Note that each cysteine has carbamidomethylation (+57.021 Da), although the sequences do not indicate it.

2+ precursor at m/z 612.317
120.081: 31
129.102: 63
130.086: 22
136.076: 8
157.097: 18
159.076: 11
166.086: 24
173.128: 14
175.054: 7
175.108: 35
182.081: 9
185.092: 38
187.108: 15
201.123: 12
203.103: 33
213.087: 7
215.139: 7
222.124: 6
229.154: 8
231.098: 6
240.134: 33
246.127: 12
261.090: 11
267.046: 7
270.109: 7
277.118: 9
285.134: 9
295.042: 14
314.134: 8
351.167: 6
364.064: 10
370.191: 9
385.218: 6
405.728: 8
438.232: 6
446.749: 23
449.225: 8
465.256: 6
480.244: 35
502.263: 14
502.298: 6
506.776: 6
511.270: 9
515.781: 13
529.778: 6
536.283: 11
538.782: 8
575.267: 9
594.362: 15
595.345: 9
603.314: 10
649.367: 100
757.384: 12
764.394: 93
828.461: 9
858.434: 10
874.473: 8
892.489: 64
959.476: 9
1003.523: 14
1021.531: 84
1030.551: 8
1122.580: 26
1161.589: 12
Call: TTEKDLRDVF, 99%
Mods: none | Chemical formula: C53H86N14O19 | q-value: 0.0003 | Protein match: RRM domain-containing protein (rsp-8, Q9XTZ2) | Protein positions: 87-96 | Protein's organism: Caenorhabditis elegans
Peak labels: [(166.086, "y1+"), (536.283, "y4+"), (649.367, "y5+"), (764.394, "y6+"), (892.489, "y7+"), (446.749, "y7++"), (1021.531, "y8+"), (511.270, "y8++"), (1122.580, "y9+"), (203.103, "b2+"), (575.267, "b5+"), (959.476, "b8+"), (480.244, "b8++"), (529.778, "b9++"), (874.473, "y7-H2O+"), (438.232, "y7-NH3++"), (1003.523, "y8-H2O+"), (502.263, "y8-H2O++"), (185.092, "b2-H2O+"), (314.134, "b3-H2O+"), (175.108, "a2+"), (603.314, "prec-H2O++"), (213.087, "TE-H2O internal"), (231.098, "TE internal"), (385.218, "DLR internal"), (120.081, "immonium F")]

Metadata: Origin (species): Caenorhabditis elegans. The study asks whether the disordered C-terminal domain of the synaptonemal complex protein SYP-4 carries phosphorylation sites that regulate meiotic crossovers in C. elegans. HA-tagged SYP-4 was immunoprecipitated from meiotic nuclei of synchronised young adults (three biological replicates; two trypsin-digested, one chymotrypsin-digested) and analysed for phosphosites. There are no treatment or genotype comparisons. Recorded for this sample: strain: syp-4::ha(ie29); gfp::cosa-1(meIs8); genotype: HA-tagged SYP-4, GFP-tagged COSA-1; material: meiotic nuclei from germline; time: young adult (48 hours after L1); medium: peptone-enriched nematode growth medium with E. coli OP50; treatment: bait: anti-HA antibody (SYP-4::HA); extract: anti-HA immunoprecipitation, in-gel digestion. The proteins underwent chymotrypsin digestion.